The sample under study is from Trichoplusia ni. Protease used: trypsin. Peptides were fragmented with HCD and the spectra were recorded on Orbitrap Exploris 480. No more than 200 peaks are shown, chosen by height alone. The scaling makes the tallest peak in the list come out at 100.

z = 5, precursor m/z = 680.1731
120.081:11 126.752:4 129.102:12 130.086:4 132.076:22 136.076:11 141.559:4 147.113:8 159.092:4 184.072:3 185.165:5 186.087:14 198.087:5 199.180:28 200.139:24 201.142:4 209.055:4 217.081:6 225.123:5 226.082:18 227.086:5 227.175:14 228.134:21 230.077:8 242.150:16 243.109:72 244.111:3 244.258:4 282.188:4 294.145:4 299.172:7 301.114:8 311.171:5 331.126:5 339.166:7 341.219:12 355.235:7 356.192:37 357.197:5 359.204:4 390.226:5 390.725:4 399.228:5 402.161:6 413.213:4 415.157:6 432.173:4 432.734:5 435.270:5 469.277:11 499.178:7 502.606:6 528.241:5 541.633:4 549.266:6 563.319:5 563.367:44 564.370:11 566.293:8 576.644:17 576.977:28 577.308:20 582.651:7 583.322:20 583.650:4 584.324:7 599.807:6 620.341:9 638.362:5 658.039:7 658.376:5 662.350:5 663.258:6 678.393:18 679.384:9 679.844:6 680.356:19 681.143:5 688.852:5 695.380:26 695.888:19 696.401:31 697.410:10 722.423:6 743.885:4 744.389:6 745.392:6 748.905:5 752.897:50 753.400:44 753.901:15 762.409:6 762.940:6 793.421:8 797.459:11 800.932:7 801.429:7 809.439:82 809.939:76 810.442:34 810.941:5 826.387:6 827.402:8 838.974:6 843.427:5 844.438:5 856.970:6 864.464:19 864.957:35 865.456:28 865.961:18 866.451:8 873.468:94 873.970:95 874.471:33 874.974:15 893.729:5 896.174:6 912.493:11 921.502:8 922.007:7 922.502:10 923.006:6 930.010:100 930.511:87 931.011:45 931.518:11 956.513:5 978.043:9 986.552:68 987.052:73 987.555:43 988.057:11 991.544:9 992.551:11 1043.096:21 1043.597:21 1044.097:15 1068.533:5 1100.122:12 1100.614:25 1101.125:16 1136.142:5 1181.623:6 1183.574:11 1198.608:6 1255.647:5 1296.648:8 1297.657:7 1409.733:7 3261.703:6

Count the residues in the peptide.
The peptide is 30 residues long.

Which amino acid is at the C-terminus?
Lysine (K).

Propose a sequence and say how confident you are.
  NQILNLTTDNANILLQIDNARLAADDFRLK - 0.99

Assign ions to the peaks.
- 120.081: F immonium
- 129.102: y1-H2O
- 130.086: y1-NH3
- 147.113: y1
- 186.087: NA internal
- 199.180: IL-CO internal
- 200.139: y3-NH3^2
- 217.081: TD internal
- 226.082: b2-NH3
- 227.086: b2-NH3 M+1
- 227.175: IL internal
- 228.134: LN internal
- 230.077: DN internal
- 242.150: QI internal
- 243.109: b2
- 244.111: b2 M+1
- 282.188: y4^2
- 299.172: ANI internal
- 301.114: DNA internal
- 331.126: TDN internal
- 339.166: b3-NH3
- 341.219: ILN internal
- 355.235: QIL internal
- 356.192: b3
- 357.197: b3 M+1
- 402.161: TDNA internal
- 413.213: NANI internal
- 415.157: DNAN internal
- 432.173: TTDN internal
- 432.734: y7^2
- 469.277: b4
- 563.367: y4
- 564.370: y4 M+1
- 566.293: b5-NH3
- 582.651: y15^3
- 583.322: b5
- 584.324: b5 M+1
- 620.341: y16^3
- 638.362: y11^2
- 658.039: y17^3
- 658.376: y17^3 M+1
- 678.393: y5
- 695.380: y12^2
- 695.888: y12^2 M+1
- 696.401: b6
- 697.410: b6 M+1
- 743.885: y13-H2O^2
- 744.389: y13-NH3^2
- 752.897: y13^2
- 753.400: y13^2 M+1
- 753.901: y13^2 M+2
- 793.421: y6
- 797.459: b7
- 800.932: y14-NH3^2
- 801.429: y14-NH3^2 M+1
- 809.439: y14^2
- 809.939: y14^2 M+1
- 810.442: y14^2 M+2
- 810.941: y14^2 M+3
- 864.464: y7
- 864.957: y15-NH3^2
- 865.456: y15-NH3^2 M+1
- 865.961: y15-NH3^2 M+2
- 873.468: y15^2
- 873.970: y15^2 M+1
- 874.471: y15^2 M+2
- 874.974: y15^2 M+3
- 921.502: y16-NH3^2
- 922.007: y16-NH3^2 M+1
- 922.502: y16-NH3^2 M+2
- 923.006: y16-NH3^2 M+3
- 930.010: y16^2
- 930.511: y16^2 M+1
- 931.011: y16^2 M+2
- 931.518: y16^2 M+3
- 978.043: y17-NH3^2
- 986.552: y17^2
- 987.052: y17^2 M+1
- 987.555: y17^2 M+2
- 988.057: y17^2 M+3
- 1043.096: y18^2
- 1043.597: y18^2 M+1
- 1044.097: y18^2 M+2
- 1100.122: y19^2
- 1100.614: y19^2 M+1
- 1101.125: y19^2 M+2
- 1198.608: b11

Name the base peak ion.
The peak at m/z 930.010 is the ion y16^2, which here means the last 16 residues (LQIDNARLAADDFRLK), charge 2+.

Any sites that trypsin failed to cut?
Yes, 2; the enzyme did not cut after R21 and R28.